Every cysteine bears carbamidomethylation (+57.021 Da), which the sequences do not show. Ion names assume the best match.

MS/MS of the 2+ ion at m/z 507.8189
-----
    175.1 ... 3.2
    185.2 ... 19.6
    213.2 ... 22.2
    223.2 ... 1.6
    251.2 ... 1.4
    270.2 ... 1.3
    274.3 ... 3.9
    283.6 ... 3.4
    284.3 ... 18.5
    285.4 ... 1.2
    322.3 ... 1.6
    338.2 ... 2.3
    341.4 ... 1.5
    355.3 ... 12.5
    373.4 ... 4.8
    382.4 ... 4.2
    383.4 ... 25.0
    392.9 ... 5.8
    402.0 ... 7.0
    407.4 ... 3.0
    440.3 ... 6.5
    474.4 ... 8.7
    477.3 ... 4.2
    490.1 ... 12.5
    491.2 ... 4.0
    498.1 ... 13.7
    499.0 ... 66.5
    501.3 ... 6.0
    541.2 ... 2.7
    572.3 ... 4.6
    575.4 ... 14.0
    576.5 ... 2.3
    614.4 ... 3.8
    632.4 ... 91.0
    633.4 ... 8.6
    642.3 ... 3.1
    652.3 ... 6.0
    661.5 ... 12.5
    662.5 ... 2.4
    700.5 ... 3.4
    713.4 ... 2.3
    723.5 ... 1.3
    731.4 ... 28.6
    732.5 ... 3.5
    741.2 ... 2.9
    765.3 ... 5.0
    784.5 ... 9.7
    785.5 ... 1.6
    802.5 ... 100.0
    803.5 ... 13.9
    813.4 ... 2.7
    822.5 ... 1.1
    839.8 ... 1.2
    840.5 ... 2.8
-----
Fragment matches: y1 = 175.1, a2 = 185.2, b2 = 213.2, y2 = 274.3, b3 = 284.3, a4 = 355.3, y3 = 373.4, b4 = 383.4, y8++ = 402.0, b5 = 440.3, y4 = 474.4, p-H2O++ = 499.0, y5 = 575.4, y5 13C = 576.5, y6 = 632.4, y6 13C = 633.4, b7 = 642.3, b8-H2O = 723.5, y7 = 731.4, y7 13C = 732.5, y8-H2O = 784.5, y8 = 802.5, y8 13C = 803.5, b9 = 840.5
Plausible peptides:
1. VIAVGTTVVR (confidence 0.99)
Monoisotopic mass: 1013.6233 Da | Precursor error: -0.1 ppm | Intensity explained: 80% | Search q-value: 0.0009 | From protein: S-adenosylmethionine:tRNA ribosyltransferase-isomerase (queA, A0ABT6EY10) | Position in protein: 266-275 | Measured neutral mass: 1013.623 Da

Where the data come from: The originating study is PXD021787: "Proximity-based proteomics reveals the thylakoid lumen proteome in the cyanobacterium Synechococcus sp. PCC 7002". The study's record names Synechococcus sp. and Picosynechococcus sp. PCC 7002. Conditions of this sample: strain: PCC 7002; material: cells; medium: A+ medium, 37 °C, continuous light; treatment: biotin-phenol 2.5 mM 30 min then H2O2 10 mM 1 min (APEX2 labelling); extract: streptavidin enrichment of biotinylated proteins, on-bead trypsin digest. Cleaved with trypsin. MS used: Q Exactive HF-X. Fragments were measured at unit resolution, so match them within 0.5 m/z.